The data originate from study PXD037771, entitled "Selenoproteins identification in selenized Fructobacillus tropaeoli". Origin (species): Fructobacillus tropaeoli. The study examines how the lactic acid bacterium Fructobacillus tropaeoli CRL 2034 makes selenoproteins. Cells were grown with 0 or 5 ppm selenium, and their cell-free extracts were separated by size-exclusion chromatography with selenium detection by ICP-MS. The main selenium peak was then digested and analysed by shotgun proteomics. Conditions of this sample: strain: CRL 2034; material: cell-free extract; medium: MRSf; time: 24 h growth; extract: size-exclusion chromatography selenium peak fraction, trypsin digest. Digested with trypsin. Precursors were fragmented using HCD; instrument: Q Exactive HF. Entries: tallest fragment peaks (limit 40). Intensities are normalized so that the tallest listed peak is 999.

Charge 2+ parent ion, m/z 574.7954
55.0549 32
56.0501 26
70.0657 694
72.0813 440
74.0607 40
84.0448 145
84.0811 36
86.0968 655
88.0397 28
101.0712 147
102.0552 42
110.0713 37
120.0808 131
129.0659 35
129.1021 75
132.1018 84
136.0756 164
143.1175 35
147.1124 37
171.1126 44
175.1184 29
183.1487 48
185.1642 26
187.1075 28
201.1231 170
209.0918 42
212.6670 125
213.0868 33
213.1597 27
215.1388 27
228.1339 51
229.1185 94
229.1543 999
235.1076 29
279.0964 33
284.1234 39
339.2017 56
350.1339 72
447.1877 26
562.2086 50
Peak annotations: no assignments
Plausible peptides: no confident match
Observed mass: 1147.576 Da